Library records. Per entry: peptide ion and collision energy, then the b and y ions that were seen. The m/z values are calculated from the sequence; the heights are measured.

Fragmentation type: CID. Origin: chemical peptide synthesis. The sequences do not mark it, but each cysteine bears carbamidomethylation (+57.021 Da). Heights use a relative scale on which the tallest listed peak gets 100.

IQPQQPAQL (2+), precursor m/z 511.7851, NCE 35
242.150/4 (b(2))
260.160/3 (y(2))
428.250/100 (y(4))
467.261/11 (b(4))
556.309/6 (y(5))
595.320/97 (b(5))
763.410/7 (b(7))
781.420/3 (y(7))
891.468/4 (b(8))

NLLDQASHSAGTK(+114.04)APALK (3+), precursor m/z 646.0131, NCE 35
214.647/1 (y(4)^2+)
228.134/9 (b(2))
260.197/2 (y(2))
331.234/2 (y(3))
341.218/12 (b(3))
371.235/3 (y(6)^2+)
421.758/5 (y(7)^2+)
428.287/10 (y(4))
440.220/1 (b(8)^2+)
450.269/7 (y(8)^2+)
456.245/3 (b(4))
483.736/2 (b(9)^2+)
499.324/13 (y(5))
519.254/4 (b(10)^2+)
529.304/2 (y(10)^2+)
547.765/2 (b(11)^2+)
584.304/4 (b(5))
598.289/8 (b(12)^2+)
655.341/2 (b(6))
676.868/19 (y(13)^2+)
719.358/3 (b(13)^2+)
741.462/21 (y(6))
742.373/2 (b(7))
754.876/31 (b(14)^2+)
798.410/98 (y(15)^2+)
803.403/5 (b(15)^2+)
838.921/4 (b(16)^2+)
842.509/3 (y(7))
854.952/100 (y(16)^2+)
879.432/3 (b(8))
895.463/8 (b(17)^2+)
899.531/8 (y(8))
911.495/7 (y(17)^2+)
970.568/2 (y(9))
1037.501/6 (b(10))
1057.600/2 (y(10))
1094.522/2 (b(11))
1195.570/3 (b(12))

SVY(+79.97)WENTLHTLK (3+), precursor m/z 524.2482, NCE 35
187.108/5 (b(2))
361.245/3 (y(3))
413.743/4 (y(7)^2+)
430.137/5 (b(3))
478.264/2 (y(8)^2+)
498.303/11 (y(4))
571.304/4 (y(9)^2+)
611.388/4 (y(5))
616.217/1 (b(4))
656.274/2 (b(10)^2+)
692.818/100 (y(10)^2+)
712.435/2 (y(6))
742.353/2 (y(11)^2+)
745.259/2 (b(5))
826.478/2 (y(7))
955.521/2 (y(8))

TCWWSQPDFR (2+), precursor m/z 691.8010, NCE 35
262.086/15 (b(2))
322.187/15 (y(2))
437.214/3 (y(3))
448.165/21 (b(3))
534.267/100 (y(4))
561.262/17 (y(8)^2+)
634.244/21 (b(4))
641.277/5 (y(9)^2+)
662.326/22 (y(5))
721.276/7 (b(5))
749.358/52 (y(6))
849.335/38 (b(6))
935.437/37 (y(7))
1061.415/7 (b(8))
1121.516/51 (y(8))
1208.483/2 (b(9))